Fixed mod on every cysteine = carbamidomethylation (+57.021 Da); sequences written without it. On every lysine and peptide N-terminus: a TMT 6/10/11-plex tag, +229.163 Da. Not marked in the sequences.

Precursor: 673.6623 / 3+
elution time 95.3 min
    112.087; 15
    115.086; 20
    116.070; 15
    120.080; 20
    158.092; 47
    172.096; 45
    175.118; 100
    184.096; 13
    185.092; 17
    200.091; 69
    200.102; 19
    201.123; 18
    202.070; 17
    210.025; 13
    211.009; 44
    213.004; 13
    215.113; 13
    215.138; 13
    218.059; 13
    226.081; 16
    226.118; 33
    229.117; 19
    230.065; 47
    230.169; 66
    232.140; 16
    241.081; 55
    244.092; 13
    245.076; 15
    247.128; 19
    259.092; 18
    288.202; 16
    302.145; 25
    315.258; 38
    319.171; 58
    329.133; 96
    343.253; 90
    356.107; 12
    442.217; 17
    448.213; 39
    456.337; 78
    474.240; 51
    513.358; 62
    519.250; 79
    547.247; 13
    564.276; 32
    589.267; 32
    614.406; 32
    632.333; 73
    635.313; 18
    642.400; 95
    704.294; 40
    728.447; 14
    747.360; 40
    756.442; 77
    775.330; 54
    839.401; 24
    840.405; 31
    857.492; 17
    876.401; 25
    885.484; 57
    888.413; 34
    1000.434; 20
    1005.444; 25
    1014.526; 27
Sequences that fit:
- ILGENEEEEDLAESGR, probability 0.99
PTMs: only the fixed ones | Molecular formula: C80[13C]4H136N21[15N]O35 | Calculated monoisotopic mass: 2017.9643 Da | Mass error: +0.4 ppm | Explained intensity: 60% | Cleavages seen: 15 of 15 | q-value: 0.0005 | Source protein: Probable RNA-binding protein 19 (RBM19, Q9Y4C8) | Protein positions: 388-403 | Measured neutral mass: 2017.965 Da
Annotated peaks: 112.087 (imm. R-NH3), 158.092 (y1-NH3), 175.118 (y1), 201.123 (DL-CO internal), 215.113 (y2-NH3), 226.081 (EN-H2O internal), 229.117 (DL internal), 230.169 (cleaved tag), 232.140 (y2), 241.081 (EE-H2O internal), 244.092 (EN internal), 245.076 (ED internal), 259.092 (EE internal), 302.145 (y3-NH3), 315.258 (a1), 319.171 (y3), 343.253 (b1), 448.213 (y4), 456.337 (b2), 513.358 (b3), 519.250 (y5), 614.406 (a4), 632.333 (y6), 642.400 (b4), 728.447 (a5), 747.360 (y7), 756.442 (b5), 857.492 (a6), 876.401 (y8), 885.484 (b6), 1005.444 (y9), 1014.526 (b7)

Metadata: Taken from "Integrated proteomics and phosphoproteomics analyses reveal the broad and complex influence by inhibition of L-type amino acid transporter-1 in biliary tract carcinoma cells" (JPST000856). The sample material stems from Homo sapiens. Sample details: strain: KKU-055; material: biliary tract cancer cells; extract: whole proteome. Peptides were produced with trypsin as the protease. Mass spectrometer used: Q Exactive.